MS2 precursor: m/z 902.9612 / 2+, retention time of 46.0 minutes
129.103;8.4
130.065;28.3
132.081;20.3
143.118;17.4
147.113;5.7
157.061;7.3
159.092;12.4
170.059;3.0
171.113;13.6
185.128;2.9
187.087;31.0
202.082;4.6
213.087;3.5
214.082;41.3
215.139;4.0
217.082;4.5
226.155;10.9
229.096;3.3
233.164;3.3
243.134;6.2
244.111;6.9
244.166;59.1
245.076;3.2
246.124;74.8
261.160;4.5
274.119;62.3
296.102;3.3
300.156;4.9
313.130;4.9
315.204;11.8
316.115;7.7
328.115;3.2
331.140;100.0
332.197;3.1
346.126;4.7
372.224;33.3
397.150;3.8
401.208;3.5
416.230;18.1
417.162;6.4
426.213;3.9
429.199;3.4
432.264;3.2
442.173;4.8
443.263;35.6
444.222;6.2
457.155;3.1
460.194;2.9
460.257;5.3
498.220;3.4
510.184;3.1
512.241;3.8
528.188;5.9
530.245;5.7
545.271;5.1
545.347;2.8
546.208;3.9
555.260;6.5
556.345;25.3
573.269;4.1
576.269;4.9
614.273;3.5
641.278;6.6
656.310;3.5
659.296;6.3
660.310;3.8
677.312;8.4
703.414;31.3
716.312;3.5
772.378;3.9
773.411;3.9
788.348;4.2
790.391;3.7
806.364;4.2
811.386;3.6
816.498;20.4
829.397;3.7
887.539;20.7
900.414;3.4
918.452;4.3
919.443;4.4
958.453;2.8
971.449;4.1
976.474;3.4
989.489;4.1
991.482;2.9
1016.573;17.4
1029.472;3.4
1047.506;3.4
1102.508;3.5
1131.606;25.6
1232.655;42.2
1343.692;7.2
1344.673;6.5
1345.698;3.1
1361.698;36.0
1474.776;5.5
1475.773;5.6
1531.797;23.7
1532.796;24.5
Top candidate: SWGLETDEALFLAGAPK 99%
Elemental formula: C83H125N19O26
Calculated monoisotopic mass: 1803.9043 Da
Mass error: +2.0 ppm
Intensity explained: 73%
Bond coverage: 15 of 16
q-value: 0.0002
Stretches of unproven order: S1-W2
Peak assignments: y1-H2O at 129.103 | internal GL-CO at 143.118 | y1 at 147.113 | immonium W at 159.092 | internal GL at 171.113 | internal AL at 185.128 | internal LE-CO at 215.139 | internal TD at 217.082 | y2-H2O at 226.155 | internal LF-CO at 233.164 | internal LE at 243.134 | y2 at 244.166 | internal DE at 245.076 | a2 at 246.124 | internal LF at 261.160 | b2 at 274.119 | internal GLE at 300.156 | b3-H2O at 313.130 | y3 at 315.204 | internal DEA at 316.115 | internal ETD-H2O at 328.115 | b3 at 331.140 | internal ALF at 332.197 | internal ETD at 346.126 | y4 at 372.224 | a4 at 416.230 | internal TDEA at 417.162 | b4-H2O at 426.213 | internal DEAL at 429.199 | y5 at 443.263 | b4 at 444.222 | a5 at 545.271 | b5-H2O at 555.260 | y6 at 556.345 | b5 at 573.269 | b6-H2O at 656.310 | y7 at 703.414 | y8 at 816.498 | y9 at 887.539 | y10 at 1016.573 | b10 at 1102.508 | y11 at 1131.606 | y12 at 1232.655 | y13-H2O at 1343.692 | y13 at 1361.698 | y14 at 1474.776 | y14 iso1 at 1475.773 | y15 at 1531.797 | y15 iso1 at 1532.796

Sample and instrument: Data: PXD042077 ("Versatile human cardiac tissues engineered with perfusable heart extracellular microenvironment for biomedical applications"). The sample analysed here came from Sus scrofa domesticus. Sample details: material: decellularized heart extracellular matrix hydrogel. Proteins were proteolysed with trypsin. Peptides were fragmented with HCD and the spectra were recorded on Q Exactive HF.